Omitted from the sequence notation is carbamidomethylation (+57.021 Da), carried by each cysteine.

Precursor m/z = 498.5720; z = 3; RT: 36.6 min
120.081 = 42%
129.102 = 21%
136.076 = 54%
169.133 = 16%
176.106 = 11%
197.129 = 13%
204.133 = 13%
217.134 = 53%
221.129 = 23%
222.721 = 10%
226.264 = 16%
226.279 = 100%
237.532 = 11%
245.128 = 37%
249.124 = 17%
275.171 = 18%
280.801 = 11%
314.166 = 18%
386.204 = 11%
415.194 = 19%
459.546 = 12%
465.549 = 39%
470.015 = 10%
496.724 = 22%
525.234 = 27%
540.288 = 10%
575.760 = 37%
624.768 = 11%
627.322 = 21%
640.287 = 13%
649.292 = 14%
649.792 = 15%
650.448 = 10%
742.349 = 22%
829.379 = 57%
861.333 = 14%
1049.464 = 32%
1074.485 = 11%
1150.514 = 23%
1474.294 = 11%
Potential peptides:
  VPFTGYSDSHQAGK (secure)
PTMs: none
Elemental formula: C66H96N18O22
Explained intensity: 74%
Backbone bonds with an ion: 11 of 13
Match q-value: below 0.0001
From protein: DNA-directed RNA polymerase subunit beta'' (rpoC2, Q7PCJ6)
Neutral mass: 1492.694 Da
Stretches of unproven order: H10-Q11, G13-K14
Labelled peaks:
829.379  y8
136.076  Y immonium
217.134  internal-PF-CO
120.081  F immonium
465.549  y13^3
245.128  internal-PF
575.760  y11^2
1049.464  y10
525.234  y10^2
221.129  internal-FT-CO
1150.514  y11
496.724  y9^2
742.349  y7
627.322  y6
129.102  y1-H2O
415.194  y8^2
314.166  y6^2
275.171  y3
249.124  internal-FT
169.133  a2
649.792  y12^2 isotope
649.292  y12^2
204.133  y2
640.287  y12-H2O^2
197.129  b2
386.204  y4-NH3
540.288  y5

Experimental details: The study's record names Synechocystis sp. PCC 6803 and Chlamydomonas reinhardtii. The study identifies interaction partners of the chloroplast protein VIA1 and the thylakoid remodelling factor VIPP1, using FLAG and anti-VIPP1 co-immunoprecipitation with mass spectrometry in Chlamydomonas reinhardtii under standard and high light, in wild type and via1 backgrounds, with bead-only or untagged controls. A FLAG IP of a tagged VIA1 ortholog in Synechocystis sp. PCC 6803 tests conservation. Sample details: extract: co-immunoprecipitation eluate, in-gel trypsin digest. Digestion protease: trypsin. Acquired with HCD fragmentation.